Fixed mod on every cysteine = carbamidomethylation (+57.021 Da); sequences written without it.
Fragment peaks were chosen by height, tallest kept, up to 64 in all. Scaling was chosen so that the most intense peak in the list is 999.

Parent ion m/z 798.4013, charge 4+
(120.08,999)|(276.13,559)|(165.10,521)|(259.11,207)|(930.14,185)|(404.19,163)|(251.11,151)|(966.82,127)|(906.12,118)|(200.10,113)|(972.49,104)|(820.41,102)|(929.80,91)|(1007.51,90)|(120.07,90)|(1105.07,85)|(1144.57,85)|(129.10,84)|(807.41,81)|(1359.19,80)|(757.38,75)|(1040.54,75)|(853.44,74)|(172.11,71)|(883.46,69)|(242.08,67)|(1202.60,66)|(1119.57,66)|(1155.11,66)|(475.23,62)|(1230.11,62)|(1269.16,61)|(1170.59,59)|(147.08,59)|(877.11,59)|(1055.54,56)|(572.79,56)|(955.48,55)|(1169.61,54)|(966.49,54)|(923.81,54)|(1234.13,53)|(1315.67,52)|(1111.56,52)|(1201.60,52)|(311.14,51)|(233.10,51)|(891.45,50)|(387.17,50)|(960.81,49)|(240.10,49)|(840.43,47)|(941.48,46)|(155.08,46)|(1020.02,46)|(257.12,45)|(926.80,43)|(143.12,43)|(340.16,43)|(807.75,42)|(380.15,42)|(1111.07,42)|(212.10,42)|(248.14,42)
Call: FQQASAVGSSSRAQQALSELHTVEKAVEMT (0.90)
Mods: none | Molecular formula: C134H220N40O48S | Error: +1.1 ppm | Intensity explained: 58% | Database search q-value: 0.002 | Measured neutral mass: 3189.576 Da | Specificity: one end was not made by the enzyme | Order not fixed by the main ion series: F1-Q2, S9-L20, T22-V27
Fragment ions: 120.08 is imm(F); 276.13 is b2; 259.11 is b2-NH3; 930.14 is y27+++ isotope; 404.19 is b3; 251.11 is y2; 906.12 is y26+++; 200.10 is internal QA; 972.49 is y28+++; 820.41 is y23+++; 929.80 is y27+++; 1007.51 is y9; 120.07 is y1; 1144.57 is y10; 853.44 is y24+++; 172.11 is internal QA-CO; 475.23 is b4; 1230.11 is y23++; 877.11 is y25+++; 572.79 is y10++; 1201.60 is y22++; 233.10 is y2-H2O; 387.17 is b3-NH3; 257.12 is internal QQ; 380.15 is y3; 248.14 is a2

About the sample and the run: Enzyme: Asp-N. The measurements used Orbitrap Exploris 480 as the mass spectrometer and HCD for fragmentation.